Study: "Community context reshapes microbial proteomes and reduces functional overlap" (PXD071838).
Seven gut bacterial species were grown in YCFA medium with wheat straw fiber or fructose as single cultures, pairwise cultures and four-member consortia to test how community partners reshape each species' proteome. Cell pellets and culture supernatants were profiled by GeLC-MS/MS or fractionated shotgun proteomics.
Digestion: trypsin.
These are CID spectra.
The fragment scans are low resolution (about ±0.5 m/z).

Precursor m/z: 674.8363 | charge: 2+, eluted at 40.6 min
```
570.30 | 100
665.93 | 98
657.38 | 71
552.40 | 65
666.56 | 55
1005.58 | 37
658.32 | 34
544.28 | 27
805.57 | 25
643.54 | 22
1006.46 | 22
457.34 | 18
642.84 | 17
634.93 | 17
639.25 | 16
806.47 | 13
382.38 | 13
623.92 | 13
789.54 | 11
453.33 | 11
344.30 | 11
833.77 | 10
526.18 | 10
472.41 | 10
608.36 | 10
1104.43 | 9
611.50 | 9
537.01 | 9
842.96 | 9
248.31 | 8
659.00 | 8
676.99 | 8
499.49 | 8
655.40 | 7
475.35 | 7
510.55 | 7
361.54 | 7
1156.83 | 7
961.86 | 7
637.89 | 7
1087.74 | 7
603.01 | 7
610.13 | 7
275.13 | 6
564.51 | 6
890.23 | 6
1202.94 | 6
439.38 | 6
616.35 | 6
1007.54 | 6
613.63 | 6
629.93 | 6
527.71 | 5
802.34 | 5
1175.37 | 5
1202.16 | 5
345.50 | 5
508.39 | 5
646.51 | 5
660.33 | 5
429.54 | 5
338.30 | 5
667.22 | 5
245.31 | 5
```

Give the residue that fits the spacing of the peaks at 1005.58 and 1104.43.
For a gap of 98.85, the match is valine (V), with residue mass 99.07.

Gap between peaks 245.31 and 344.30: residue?
Gap 98.99: valine (V), residue mass 99.07.

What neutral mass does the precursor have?
Multiplying (m/z − 1.00728) by 2 gives a neutral mass of 1347.658 Da.

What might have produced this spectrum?
M(+15.99)PVTVEADELTK - almost certain, 98%

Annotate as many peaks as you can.
b2 at 245.31, y2 at 248.31, b3 at 344.30, y4-H2O at 472.41, b5-H2O at 526.18, b5 at 544.28, b6-H2O at 655.40, p-H2O++ at 665.93, y7 at 805.57, y7 13C at 806.47, y9 at 1005.58, y9 13C at 1006.46, y10-NH3 at 1087.74, y10 at 1104.43

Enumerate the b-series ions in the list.
b2, b3 and b5.

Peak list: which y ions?
y2, y7, y9 and y10.